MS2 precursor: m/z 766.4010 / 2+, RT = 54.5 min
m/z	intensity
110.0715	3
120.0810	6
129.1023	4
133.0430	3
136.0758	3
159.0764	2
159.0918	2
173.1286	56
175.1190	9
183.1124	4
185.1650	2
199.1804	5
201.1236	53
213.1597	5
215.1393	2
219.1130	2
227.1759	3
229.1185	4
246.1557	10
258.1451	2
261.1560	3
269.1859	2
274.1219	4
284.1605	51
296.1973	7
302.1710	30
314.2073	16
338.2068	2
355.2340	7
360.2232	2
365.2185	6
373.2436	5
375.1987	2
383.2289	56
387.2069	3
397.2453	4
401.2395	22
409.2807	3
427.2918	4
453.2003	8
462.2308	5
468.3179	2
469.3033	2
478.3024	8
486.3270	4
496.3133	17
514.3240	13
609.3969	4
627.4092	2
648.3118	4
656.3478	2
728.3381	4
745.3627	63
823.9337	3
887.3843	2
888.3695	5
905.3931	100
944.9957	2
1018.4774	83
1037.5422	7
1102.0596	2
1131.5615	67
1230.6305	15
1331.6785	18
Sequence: SITVLIC[+57.0215]PWSEAR - 99%
PTMs: carbamidomethylation on C7; Formula: C68H110N18O20S; Calculated monoisotopic mass: 1530.7864 Da; Mass error: +0.7 ppm; Cleavages seen: 11 of 12; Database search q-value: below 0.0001; Protein: GNAT family N-acetyltransferase (H16_A1564, Q0KBC5); Residues: 2-14; Neutral mass: 1530.787 Da
What each peak is: imm. C(cam) 133.0430, imm. W 159.0918, a2 173.1286, y1 175.1190, b2-H2O 183.1124, internal-VL-CO 185.1650, internal-LI-CO 199.1804, b2 201.1236, internal-VL 213.1597, internal-IT 215.1393, internal-LI 227.1759, y2 246.1557, internal-IC[+57.0215] 274.1219, b3-H2O 284.1605, internal-ITV-H2O 296.1973, b3 302.1710, internal-ITV 314.2073, a4 373.2436, y3 375.1987, b4-H2O 383.2289, internal-LIC[+57.0215] 387.2069, b4 401.2395, internal-ITVL 427.2918, y7^2 453.2003, y4 462.2308, a5 486.3270, b5-H2O 496.3133, b5 514.3240, b6-H2O 609.3969, b6 627.4092, y5 648.3118, y6-NH3 728.3381, y6 745.3627, y7-H2O 887.3843, y7-NH3 888.3695, y7 905.3931, y8 1018.4774, y9 1131.5615, y10 1230.6305, y11 1331.6785

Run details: Sample source (organism): Cupriavidus necator H16. Sample details: strain: H16 (DSM 428); genome: GCA_000009285.2; material: whole cells; setting: chemostat steady state; medium: minimal medium, ammonium limitation (fructose carbon source); dilution rate: 0.20 per hour. The protease used was trypsin. The measurements used Q Exactive HF as the mass spectrometer and HCD for fragmentation.